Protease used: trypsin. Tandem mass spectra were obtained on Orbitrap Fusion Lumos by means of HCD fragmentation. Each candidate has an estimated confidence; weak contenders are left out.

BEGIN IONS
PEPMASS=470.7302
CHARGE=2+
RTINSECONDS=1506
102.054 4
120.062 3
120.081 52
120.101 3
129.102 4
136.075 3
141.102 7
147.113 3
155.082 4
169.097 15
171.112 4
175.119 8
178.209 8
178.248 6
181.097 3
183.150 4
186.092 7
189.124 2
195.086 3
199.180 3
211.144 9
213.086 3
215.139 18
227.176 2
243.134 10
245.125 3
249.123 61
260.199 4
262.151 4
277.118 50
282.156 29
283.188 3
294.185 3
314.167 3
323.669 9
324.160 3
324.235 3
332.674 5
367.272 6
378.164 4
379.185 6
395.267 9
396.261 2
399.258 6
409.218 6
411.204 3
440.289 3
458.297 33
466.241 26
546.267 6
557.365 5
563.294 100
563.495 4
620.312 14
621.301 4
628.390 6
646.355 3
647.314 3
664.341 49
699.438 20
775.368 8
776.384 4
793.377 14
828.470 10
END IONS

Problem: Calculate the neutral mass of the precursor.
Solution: 939.446 Da. Working: subtract the proton mass 1.00728 from the m/z, then multiply by 2.

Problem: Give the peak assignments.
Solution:
- y1+, 175.119
- y2+, 262.151
- y3+, 409.218
- y4+, 466.241
- y5+, 563.294
- y6+, 664.341
- y6++, 332.674
- y7+, 793.377
- b2+, 277.118
- b3+, 378.164
- y2-NH3+, 245.125
- y5-NH3+, 546.267
- y6-NH3+, 647.314
- y6-H2O++, 323.669
- y6-NH3++, 324.160
- y7-H2O+, 775.368
- a2+, 249.123
- internal PG, 155.082
- imm. E, 102.054
- imm. F, 120.081

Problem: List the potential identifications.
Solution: FETPGFSR [very high, 99%]

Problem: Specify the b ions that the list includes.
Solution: b2 and b3.

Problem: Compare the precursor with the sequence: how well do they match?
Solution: Since the calculated m/z is 470.7298, the error works out to +0.9 ppm.